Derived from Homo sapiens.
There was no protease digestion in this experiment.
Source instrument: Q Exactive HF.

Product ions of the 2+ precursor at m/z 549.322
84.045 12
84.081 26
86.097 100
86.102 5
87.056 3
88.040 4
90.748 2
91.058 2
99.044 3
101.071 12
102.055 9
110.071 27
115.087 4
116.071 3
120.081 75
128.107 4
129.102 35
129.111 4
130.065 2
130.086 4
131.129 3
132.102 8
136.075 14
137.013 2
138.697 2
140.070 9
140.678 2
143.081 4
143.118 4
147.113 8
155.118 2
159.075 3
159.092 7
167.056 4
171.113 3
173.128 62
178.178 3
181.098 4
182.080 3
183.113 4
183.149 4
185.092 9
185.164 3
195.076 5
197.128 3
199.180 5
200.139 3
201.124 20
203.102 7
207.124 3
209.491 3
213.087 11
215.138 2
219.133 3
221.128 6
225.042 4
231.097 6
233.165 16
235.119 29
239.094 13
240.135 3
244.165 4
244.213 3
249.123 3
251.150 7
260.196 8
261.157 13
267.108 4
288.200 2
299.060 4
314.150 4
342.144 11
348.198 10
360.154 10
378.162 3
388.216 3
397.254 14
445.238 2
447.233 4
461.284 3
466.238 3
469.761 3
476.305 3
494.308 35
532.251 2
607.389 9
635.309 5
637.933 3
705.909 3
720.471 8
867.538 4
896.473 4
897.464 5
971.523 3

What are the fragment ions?
147.113 (y1 +K) | 260.196 (y2 +L) | 397.254 (y3 +H) | 494.308 (y4 +P) | 607.389 (y5 +L) | 720.471 (y6 +L) | 867.538 (y7 +F) | 231.097 (b2 +ET) | 378.162 (b3 +F) | 129.102 (y1-H2O) | 130.086 (y1-NH3) | 213.087 (b2-H2O) | 360.154 (b3-H2O) | 102.055 (a1) | 203.102 (a2) | 461.284 (internal LLPH) | 84.045 (E-H2O immonium) | 84.081 (K-NH3 immonium) | 86.097 (L/I immonium) | 110.071 (H immonium) | 120.081 (F immonium)

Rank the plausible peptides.
ETFLLPHLK
ID confidence: 99%

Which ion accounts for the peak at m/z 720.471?
At m/z 720.471 the ion is y6, which denotes the last 6 residues (LLPHLK), charge 1+.

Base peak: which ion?
It is L/I immonium at m/z 86.097: the immonium ion of leucine or isoleucine.